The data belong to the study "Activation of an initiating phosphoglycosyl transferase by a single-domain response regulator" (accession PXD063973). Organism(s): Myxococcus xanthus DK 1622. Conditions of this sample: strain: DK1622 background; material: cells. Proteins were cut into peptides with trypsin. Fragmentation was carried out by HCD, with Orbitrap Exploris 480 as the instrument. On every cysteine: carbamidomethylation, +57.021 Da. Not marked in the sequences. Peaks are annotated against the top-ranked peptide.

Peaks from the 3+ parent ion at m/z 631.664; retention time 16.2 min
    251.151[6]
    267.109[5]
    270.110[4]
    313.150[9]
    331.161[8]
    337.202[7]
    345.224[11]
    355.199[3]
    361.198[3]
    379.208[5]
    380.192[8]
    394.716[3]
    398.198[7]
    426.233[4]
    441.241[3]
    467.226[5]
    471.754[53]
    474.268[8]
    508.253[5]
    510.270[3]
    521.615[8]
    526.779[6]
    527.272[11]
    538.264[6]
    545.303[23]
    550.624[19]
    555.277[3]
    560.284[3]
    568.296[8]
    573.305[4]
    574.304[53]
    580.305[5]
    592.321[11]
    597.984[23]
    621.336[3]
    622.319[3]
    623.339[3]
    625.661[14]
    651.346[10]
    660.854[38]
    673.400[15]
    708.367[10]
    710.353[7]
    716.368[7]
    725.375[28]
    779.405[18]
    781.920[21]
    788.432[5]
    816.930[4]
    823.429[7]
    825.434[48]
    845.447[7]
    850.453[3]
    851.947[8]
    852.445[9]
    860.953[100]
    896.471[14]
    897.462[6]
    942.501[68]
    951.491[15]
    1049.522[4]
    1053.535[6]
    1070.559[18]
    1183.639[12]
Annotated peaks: 251.15 [HL internal]; 267.11 [EH internal]; 270.11 [PGD internal]; 313.15 [b(4)-H2O]; 331.16 [b(4)]; 337.20 [y(6)++]; 345.22 [y(3)]; 379.21 [HLQ internal]; 380.19 [LEH internal]; 394.72 [y(7)++]; 426.23 [b(5)-H2O]; 467.23 [SLEH internal]; 471.75 [y(9)++]; 474.27 [y(4)]; 508.25 [EHLQ internal]; 526.78 [y(10)-H2O++]; 527.27 [y(10)-NH3++]; 545.30 [y(5)]; 550.62 [y(15)+++]; 555.28 [b(6)-H2O]; 574.30 [y(16)+++]; 592.32 [y(11)++]; 597.98 [y(17)+++]; 625.66 [precursor-H2O+++]; 660.85 [y(12)++]; 673.40 [y(6)]; 710.35 [b(7)]; 716.37 [y(13)-H2O++]; 725.38 [y(13)++]; 781.92 [y(14)++]; 788.43 [y(7)]; 823.43 [b(8)]; 825.43 [y(15)++]; 845.45 [y(8)]; 851.95 [y(16)-H2O++]; 852.45 [y(16)-NH3++]; 860.95 [y(16)++]; 896.47 [y(17)++]; 942.50 [y(9)]; 951.49 [b(9)]; 1053.54 [y(10)-NH3]; 1070.56 [y(10)]; 1183.64 [y(11)]
Top candidate: TAASLEHLQPGDKAELGR, 99%
Modifications: none
Formula: C80H133N25O28
Calculated mass: 1891.9752 Da
Explained intensity: 86%
Bonds covered: 15 of 17
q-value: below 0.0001
Source protein: Heat shock protein 70 family protein (MXAN_5323, Q1D1K0)
Location: 779-796
Taxon: Myxococcus xanthus
Neutral mass: 1891.970 Da
Order taken from the database: L16-R18